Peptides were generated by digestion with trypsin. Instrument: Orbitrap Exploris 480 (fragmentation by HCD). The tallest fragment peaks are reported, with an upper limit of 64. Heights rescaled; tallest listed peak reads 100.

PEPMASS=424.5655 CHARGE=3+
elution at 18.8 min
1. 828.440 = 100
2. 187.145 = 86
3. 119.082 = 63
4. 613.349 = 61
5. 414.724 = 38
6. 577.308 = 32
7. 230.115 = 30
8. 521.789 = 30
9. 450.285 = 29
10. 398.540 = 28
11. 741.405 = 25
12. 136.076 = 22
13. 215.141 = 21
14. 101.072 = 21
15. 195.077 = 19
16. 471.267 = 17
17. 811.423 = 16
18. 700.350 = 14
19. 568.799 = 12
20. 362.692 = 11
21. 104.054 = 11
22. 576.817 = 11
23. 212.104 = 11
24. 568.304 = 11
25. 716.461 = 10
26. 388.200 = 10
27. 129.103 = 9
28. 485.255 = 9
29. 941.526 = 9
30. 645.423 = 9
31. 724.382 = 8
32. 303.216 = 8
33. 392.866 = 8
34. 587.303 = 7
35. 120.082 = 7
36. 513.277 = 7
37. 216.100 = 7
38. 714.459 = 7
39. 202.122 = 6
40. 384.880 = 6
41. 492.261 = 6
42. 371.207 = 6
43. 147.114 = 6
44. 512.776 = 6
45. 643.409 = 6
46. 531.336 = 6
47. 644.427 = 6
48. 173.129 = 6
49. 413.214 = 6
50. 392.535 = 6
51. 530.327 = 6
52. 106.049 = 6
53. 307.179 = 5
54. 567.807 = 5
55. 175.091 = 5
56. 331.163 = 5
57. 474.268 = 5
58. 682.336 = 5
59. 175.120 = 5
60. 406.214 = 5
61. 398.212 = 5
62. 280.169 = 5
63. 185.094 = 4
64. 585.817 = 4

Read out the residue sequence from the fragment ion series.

The precursor's neutral mass is 1270.675 Da, given m/z 424.5655 and charge 3+.

Series: y; read from: C-terminus; start: water plus a proton (19.018):
y1 147.114: +128.096 = K
y2 303.216: +156.102 = R
y3 450.285: +147.069 = F
y4 613.349: +163.064 = Y
y5 741.405: +128.056 = Q
y6 828.440: +87.035 = S
y7 941.526: +113.086 = L/I
From the last y ion up to MH+: 330.16 = an unresolved gap

Reading the b ions from the N-terminus, with a proton (1.007) as the start:
b2 230.115: +229.108 = a gap consistent with Q + T
b3 331.163: +101.048 = T

Result: [229.108 Da]TLSQYFRK, incomplete where a mass is shown. Read L as L or I.

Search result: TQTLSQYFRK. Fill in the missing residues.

229.108: TQ, 229.106 by calculation
Whole peptide: calculated 1270.667 Da, measured 1270.675.

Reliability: 0.99
Ion assignments: Q immonium 101.07 | F immonium 120.08 | y1-H2O 129.10 | Y immonium 136.08 | y1 147.11 | int(TL-CO) 187.15 | a2 202.12 | b2-H2O 212.10 | int(TL) 215.14 | int(SQ) 216.10 | b2 230.12 | y2 303.22 | y4^2 307.18 | b3 331.16 | y5-NH3^2 362.69 | y5^2 371.21 | y6-NH3^2 406.21 | y6^2 414.72 | y3 450.29 | y7^2 471.27 | y8-NH3^2 513.28 | y8^2 521.79 | y9-H2O^2 576.82 | y9-NH3^2 577.31 | y9^2 585.82 | y4 613.35 | y5-NH3 724.38 | y5 741.41 | y6 828.44 | y7 941.53